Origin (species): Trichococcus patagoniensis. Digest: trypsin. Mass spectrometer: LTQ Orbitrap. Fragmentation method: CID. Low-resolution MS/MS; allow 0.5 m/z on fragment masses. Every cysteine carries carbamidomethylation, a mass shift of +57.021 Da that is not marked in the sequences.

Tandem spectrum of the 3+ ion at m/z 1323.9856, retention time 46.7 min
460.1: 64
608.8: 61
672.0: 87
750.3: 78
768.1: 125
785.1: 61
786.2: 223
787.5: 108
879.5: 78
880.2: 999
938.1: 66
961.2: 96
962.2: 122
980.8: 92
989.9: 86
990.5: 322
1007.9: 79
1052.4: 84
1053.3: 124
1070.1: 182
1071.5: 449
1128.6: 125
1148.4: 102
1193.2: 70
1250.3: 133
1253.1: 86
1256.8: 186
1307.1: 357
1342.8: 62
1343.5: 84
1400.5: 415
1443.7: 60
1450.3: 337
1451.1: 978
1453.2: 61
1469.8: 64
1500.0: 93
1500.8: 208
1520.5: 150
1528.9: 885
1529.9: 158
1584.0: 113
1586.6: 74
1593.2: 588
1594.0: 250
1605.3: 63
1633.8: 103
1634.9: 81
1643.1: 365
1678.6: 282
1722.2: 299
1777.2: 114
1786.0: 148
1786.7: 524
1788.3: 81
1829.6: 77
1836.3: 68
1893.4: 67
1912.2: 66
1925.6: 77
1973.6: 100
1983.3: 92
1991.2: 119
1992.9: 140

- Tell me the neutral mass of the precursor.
  3968.935 Da, found by subtracting 1.00728 from the m/z and multiplying the difference by 3.

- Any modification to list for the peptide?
  No modifications to list.

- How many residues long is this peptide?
  35 residues.

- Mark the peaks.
  460.1 = y4, 672.0 = y11(2+), 750.3 = y13(2+), 786.2 = y6, 880.2 = y15(2+), 989.9 = y17(2+), 1052.4 = b11-H2O, 1071.5 = y18(2+), 1148.4 = y30(3+), 1250.3 = y21(2+), 1307.1 = y22(2+), 1342.8 = y11, 1400.5 = y23(2+), 1443.7 = a14, 1451.1 = y24(2+), 1500.0 = y25(2+), 1528.9 = y26(2+), 1586.6 = b15, 1633.8 = y28-H2O(2+), 1643.1 = y28(2+), 1678.6 = y29(2+), 1722.2 = y30(2+), 1786.7 = y31(2+), 1836.3 = y32(2+), 1912.2 = b34(2+)

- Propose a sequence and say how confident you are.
  ANNVESAVEGVTWNDELYGYPYGVESQVLYYNKAK
Conf.: 0.90

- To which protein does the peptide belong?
  Carbohydrate ABC transporter substrate-binding protein (CUT1 family) (C8U37_104100, A0A2T5INT0), residues 131 to 165.

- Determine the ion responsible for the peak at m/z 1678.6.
  Peak m/z 1678.6 -> y29(2+): the last 29 residues (AVEGVTWNDELYGYPYGVESQVLYYNKAK), charge 2+.

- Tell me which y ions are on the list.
  y4, y6, y11, y13, y15, y17, y18, y21, y22, y23, y24, y25, y26, y28, y29, y30, y31 and y32.

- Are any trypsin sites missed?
  It contains 1, located after K33.